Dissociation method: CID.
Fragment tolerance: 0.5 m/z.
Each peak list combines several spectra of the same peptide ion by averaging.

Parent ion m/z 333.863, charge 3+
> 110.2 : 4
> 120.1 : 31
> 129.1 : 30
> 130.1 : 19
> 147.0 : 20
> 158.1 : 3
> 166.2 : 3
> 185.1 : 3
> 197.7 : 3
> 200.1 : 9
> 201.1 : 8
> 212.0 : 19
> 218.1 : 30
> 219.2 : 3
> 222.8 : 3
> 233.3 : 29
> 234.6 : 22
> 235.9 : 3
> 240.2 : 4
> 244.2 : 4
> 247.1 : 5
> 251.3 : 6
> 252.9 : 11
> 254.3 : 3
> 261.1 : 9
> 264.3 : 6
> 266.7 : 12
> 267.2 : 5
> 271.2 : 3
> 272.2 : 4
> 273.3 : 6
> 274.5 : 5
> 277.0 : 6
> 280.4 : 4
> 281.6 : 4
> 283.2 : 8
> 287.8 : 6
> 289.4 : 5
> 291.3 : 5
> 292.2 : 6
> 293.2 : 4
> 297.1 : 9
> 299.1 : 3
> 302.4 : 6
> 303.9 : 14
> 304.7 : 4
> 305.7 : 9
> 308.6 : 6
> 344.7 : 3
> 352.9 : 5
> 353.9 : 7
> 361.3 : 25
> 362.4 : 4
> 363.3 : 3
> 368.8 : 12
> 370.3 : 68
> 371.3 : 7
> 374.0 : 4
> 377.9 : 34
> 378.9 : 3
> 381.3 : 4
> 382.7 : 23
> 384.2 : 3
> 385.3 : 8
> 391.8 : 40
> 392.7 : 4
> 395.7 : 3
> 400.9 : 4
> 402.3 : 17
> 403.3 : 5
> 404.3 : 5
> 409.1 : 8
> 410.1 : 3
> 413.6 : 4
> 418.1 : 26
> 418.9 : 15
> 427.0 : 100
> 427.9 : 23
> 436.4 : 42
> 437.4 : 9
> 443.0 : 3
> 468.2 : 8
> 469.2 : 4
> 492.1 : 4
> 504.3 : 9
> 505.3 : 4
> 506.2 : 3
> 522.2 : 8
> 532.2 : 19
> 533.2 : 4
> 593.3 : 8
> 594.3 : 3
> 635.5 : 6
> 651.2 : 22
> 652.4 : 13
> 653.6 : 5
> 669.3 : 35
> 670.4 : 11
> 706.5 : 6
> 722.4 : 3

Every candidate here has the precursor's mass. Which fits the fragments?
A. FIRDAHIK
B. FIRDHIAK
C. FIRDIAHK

Answer: B, FIRDHIAK. Matching b and y ions: 10 for A, 13 for B and 9 for C.

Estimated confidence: almost certain, 99%
Assigned peaks:
- 427.0: y7 2+ or b7 2+
- 370.3: y6 2+
- 391.8: b6 2+
- 669.3: b5
- 120.1: imm F
- 218.1: y2
- 129.1: y1-H2O
- 382.7: b6-H2O 2+
- 234.6: y4 2+
- 147.0: y1
- 532.2: b4
- 266.7: b4 2+
- 670.4: b5 isotope
- 261.1: b2
- 468.2: y4
- 533.2: b4 isotope